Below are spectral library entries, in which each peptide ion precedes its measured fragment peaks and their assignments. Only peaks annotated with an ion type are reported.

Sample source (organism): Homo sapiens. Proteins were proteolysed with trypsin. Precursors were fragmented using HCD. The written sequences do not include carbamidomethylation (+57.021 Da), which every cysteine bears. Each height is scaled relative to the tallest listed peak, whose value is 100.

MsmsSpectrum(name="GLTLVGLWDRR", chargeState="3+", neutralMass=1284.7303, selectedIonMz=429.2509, peaks=[(112.0872, 5, "Imm-R-NH3"), (143.1178, 100, "a2"), (157.0969, 2, "int VG"), (159.0916, 5, "Imm-W"), (166.1137, 15, "y2++"), (171.1127, 24, "b2"), (175.1190, 21, "y1"), (185.1647, 5, "int LV-CO"), (187.1440, 35, "int LT-CO"), (197.1281, 6, "int LT-H2O"), (213.1599, 3, "int LV"), (215.1390, 18, "int LT"), (254.1494, 7, "b3-H2O"), (270.1814, 3, "int LVG"), (272.1599, 6, "b3"), (302.1131, 4, "int WD"), (313.2086, 7, "y2-H2O"), (331.2196, 29, "y2"), (367.2346, 2, "b4-H2O"), (371.2290, 3, "int TLVG"), (373.2076, 3, "y5++"), (401.7190, 26, "y6++"), (423.2457, 4, "p-H2O+++"), (442.7443, 2, "y7-NH3++"), (451.2538, 62, "y7++"), (507.7958, 31, "y8++"), (549.3171, 4, "y9-H2O++"), (558.3192, 75, "y9++"), (614.3150, 2, "y4-H2O"), (615.3002, 8, "y4-NH3"), (728.3837, 3, "y5-NH3"), (784.4242, 3, "y6-H2O"), (785.4066, 15, "y6-NH3"), (802.4308, 2, "y6"), (884.4724, 8, "y7-NH3"), (901.4983, 1, "y7")])
Probability correct: 99%

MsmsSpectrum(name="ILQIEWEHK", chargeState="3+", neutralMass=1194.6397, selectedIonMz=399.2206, peaks=[(101.0711, 31, "Imm-Q"), (102.0552, 40, "Imm-E"), (110.0714, 100, "Imm-H"), (129.1023, 59, "y1-H2O"), (130.0861, 28, "y1-NH3"), (147.1125, 50, "y1"), (159.0913, 39, "Imm-W"), (199.1800, 100, "a2"), (214.1551, 38, "int LQ-CO"), (215.1390, 9, "int IE-CO"), (225.1218, 39, "int IE-H2O"), (227.1743, 24, "b2"), (242.1490, 85, "int LQ"), (243.1318, 6, "int IE"), (249.0987, 5, "int EH-H2O"), (266.1607, 40, "y2-H2O"), (267.1089, 17, "int EH"), (284.1715, 78, "y2"), (291.6358, 3, "y4-NH3++"), (298.1176, 4, "int EW-H2O"), (300.1498, 5, "y4++"), (316.1291, 4, "int EW"), (355.2332, 26, "b3"), (355.6656, 24, "y5-H2O++"), (364.6718, 5, "y5++"), (395.2035, 22, "y3-H2O"), (413.2138, 20, "y3"), (453.1889, 15, "int WEH"), (476.2368, 51, "y7-H2O++"), (476.7323, 53, "y7-NH3++"), (485.2432, 3, "y7++"), (541.7827, 13, "y8++"), (581.2840, 10, "y4-H2O"), (582.2307, 13, "int EWEH"), (599.2930, 64, "y4"), (710.3221, 32, "y5-H2O"), (728.3334, 59, "y5"), (841.4183, 65, "y6"), (952.4485, 11, "y7-NH3")])
Probability correct: 99%